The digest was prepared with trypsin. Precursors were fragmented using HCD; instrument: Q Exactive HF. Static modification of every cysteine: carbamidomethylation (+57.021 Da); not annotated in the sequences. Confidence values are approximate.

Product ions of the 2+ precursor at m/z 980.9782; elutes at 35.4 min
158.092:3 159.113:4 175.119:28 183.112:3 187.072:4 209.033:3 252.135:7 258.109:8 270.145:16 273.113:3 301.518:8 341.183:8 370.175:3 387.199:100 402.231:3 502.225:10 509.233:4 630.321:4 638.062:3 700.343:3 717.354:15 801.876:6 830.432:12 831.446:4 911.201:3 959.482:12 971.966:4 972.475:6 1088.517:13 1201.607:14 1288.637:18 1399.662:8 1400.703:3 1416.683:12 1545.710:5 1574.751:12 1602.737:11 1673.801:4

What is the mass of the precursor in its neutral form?
(m/z − 1.00728) × 2 = 1959.942 Da.

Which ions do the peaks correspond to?
158.092 y1-NH3; 159.113 a2; 175.119 y1; 187.072 internal GE; 258.109 internal EQ; 270.145 b3-H2O; 341.183 b4-H2O; 370.175 y3-NH3; 387.199 y3; 502.225 y4; 630.321 y5; 700.343 y12-NH3(2+); 717.354 y6; 801.876 y14(2+); 830.432 y7; 959.482 y8; 971.966 p-H2O(2+); 972.475 p-NH3(2+); 1088.517 y9; 1201.607 y10; 1288.637 y11; 1399.662 y12-NH3; 1416.683 y12; 1574.751 b15; 1602.737 y14; 1673.801 y15

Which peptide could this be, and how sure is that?
VSTAGEQSLEELSKDPDR (confident)

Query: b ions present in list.
b15.

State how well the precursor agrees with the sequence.
Expected m/z 980.9765; deviation +1.7 ppm.

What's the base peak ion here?
The peak at m/z 387.199 is y3: the last 3 residues (PDR), charge 1+.